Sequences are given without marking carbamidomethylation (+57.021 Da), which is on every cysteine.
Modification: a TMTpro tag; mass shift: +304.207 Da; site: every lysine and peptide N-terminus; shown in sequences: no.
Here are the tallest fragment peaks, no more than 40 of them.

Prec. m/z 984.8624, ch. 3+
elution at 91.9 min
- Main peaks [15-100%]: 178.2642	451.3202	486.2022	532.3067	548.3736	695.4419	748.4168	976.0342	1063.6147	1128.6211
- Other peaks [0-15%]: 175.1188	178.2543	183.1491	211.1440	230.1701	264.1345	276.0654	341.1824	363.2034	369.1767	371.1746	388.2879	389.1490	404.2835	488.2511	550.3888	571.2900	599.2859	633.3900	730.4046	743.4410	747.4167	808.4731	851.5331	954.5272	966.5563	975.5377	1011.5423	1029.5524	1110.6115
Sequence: VQTDPPSVPICDLYPN(deam)GVFPK
Chance of being right: 99%
Explained intensity: 78%
From protein: Methionine aminopeptidase 2 (Metap2, O08663)
Protein positions: 111-131
Species: Mus musculus
Observed mass: 2951.565 Da
Residues whose order the peaks leave open: Q2-T3, P5-S7, P9-Y14, G17-V18
Identified fragments: b4+ = 748.4168 | y2+ = 548.3736 | int. PICD = 486.2022 | y7+ = 1063.6147 | y1+ = 451.3202 | b8+ = 1128.6211 | y3+ = 695.4419 | y7++ = 532.3067 | b8-H2O+ = 1110.6115 | y5+ = 851.5331 | b1+ = 404.2835 | int. PI-CO = 183.1491 | b7+ = 1029.5524 | int. ICD = 389.1490 | int. PIC = 371.1746 | int. CD = 276.0654 | int. PI = 211.1440 | y6+ = 966.5563 | b3+ = 633.3900 | b7-H2O+ = 1011.5423 | int. PN(deam)GV = 369.1767 | b4-H2O+ = 730.4046 | int. PICDL = 599.2859

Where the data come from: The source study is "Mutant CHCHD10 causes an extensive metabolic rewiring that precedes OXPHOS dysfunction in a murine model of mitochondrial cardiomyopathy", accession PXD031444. The sample originates from Mus musculus. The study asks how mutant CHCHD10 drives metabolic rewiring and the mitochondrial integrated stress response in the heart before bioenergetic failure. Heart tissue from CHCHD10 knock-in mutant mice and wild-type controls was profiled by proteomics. Sample conditions: material: heart. Proteolysis was carried out with trypsin. Spectra were recorded on Orbitrap Fusion Lumos using HCD fragmentation.